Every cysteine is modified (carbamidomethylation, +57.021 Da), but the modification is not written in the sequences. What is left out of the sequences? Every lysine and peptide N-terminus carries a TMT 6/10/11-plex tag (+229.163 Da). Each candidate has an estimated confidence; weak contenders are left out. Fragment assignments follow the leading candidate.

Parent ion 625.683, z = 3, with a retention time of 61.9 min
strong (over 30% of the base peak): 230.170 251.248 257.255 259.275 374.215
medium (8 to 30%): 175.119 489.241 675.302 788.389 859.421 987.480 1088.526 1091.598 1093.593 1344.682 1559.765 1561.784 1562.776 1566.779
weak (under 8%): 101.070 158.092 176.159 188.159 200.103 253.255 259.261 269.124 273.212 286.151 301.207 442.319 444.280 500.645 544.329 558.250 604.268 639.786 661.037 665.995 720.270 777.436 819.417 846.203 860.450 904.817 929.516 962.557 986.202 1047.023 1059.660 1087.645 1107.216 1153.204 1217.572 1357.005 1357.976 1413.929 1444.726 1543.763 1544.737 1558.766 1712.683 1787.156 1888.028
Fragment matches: 101.070: imm(Q) | 158.092: y1-NH3 | 175.119: y1 | 230.170: tag ion | 273.212: a1 | 286.151: y2-NH3 | 301.207: b1 | 374.215: y3 | 489.241: y4 | 544.329: b6++ | 604.268: y5 | 675.302: y6 | 788.389: y7 | 859.421: y8 | 987.480: y9 | 1059.660: a6 | 1087.645: b6 | 1088.526: y10 | 1217.572: y11
Best candidate: AKETQAIADDAQR 0.99
Monoisotopic mass: 1874.0263 Da; Intensity explained: 32%; Bond coverage: 11 of 12; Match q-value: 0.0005; Neutral mass: 1874.027 Da; Residues whose order the peaks leave open: A11-Q12

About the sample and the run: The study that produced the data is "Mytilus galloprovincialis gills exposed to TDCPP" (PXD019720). The sample derives from Mytilus galloprovincialis. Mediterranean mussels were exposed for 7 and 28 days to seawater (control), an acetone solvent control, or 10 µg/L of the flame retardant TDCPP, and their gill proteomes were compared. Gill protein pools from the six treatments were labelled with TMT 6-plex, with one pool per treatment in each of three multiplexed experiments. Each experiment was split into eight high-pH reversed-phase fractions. The digest was prepared with trypsin. The spectra were recorded on LTQ Orbitrap Elite.